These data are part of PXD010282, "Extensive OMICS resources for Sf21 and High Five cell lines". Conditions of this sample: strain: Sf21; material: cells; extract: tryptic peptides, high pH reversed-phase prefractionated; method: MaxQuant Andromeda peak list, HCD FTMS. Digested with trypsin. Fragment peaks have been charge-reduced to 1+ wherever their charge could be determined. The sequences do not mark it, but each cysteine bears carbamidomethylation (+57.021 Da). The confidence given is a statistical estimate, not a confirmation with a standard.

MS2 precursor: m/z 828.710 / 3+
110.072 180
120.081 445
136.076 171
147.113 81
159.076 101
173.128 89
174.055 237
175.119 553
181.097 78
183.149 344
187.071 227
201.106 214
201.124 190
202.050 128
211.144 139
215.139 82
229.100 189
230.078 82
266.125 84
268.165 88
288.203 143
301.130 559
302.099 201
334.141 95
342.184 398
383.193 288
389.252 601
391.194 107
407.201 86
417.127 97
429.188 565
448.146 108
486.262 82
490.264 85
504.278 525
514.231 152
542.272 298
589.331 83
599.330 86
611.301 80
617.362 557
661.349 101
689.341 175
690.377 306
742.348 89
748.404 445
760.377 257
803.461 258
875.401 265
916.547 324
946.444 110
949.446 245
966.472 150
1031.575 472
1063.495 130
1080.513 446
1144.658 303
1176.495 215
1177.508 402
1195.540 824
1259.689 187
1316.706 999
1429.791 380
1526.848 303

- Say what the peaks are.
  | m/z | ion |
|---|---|
| 175.119 | y1 +R |
| 288.203 | y2 +L |
| 389.252 | y3 +T |
| 504.278 | y4 +D |
| 617.362 | y5 +L |
| 748.404 | y6 +M |
| 966.472 | y7 +W(diox) |
| 1080.513 | y8 +N |
| 1195.540 | y9 +D |
| 301.130 | b2 +YH |
| 429.188 | b3 +Q |
| 542.272 | b4 +L |
| 689.341 | b5 +F |
| 760.377 | b6 +A |
| 875.401 | b7 +D |
| 946.444 | b8 +A |
| 1176.495 | b10 +DD |
| 486.262 | y4-18 |
| 949.446 | y7-17 |
| 1063.495 | y8-17 |
| 661.349 | a5 |
| 159.076 | int(AD-28) |
| 187.071 | int(AD) |
| 215.139 | int(TL) |
| 230.078 | int(DN) |
| 266.125 | int(HQ) |
| 302.099 | int(DAD) |
| 334.141 | int(FAD) |
| 417.127 | int(DADD) |
| 448.146 | int(DNW(diox)) |
| 110.072 | imm. H |
| 120.081 | imm. F |
| 136.076 | imm. Y |

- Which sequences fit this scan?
  YHQLFADADDIDNW(diox)MLDTLR [90%]

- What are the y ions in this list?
  y1, y2, y3, y4, y5, y6, y7, y8 and y9.